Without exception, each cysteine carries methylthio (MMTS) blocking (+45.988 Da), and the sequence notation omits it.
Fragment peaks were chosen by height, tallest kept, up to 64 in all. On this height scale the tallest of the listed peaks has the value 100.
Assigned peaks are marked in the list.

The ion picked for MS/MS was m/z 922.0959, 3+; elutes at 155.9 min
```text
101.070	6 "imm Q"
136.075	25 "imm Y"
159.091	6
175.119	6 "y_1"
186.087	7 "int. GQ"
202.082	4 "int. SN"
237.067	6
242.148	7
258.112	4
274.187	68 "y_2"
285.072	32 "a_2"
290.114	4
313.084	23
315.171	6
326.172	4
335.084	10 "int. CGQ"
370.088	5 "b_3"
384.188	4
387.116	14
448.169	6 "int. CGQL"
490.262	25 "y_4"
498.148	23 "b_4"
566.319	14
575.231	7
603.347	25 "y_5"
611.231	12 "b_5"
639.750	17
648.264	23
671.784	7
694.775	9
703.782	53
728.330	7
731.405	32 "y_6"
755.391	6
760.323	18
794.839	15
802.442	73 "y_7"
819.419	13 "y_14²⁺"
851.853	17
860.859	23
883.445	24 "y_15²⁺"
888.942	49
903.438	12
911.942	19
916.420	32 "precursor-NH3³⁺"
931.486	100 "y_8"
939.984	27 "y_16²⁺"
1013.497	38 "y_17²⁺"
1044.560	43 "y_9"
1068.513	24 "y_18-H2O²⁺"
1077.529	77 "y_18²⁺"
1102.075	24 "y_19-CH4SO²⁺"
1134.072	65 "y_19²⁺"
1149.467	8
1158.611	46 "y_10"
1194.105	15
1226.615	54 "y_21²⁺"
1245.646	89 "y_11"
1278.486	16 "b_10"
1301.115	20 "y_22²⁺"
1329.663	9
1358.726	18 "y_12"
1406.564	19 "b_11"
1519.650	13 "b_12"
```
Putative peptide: YCGQLQM(+15.99)IQEQISNLEAQITDVR + a sodium ion in place of a proton (+21.982 Da) (site open), 90%

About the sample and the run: Peptides were produced with trypsin as the protease. Note that the instrument was LTQ Orbitrap Elite.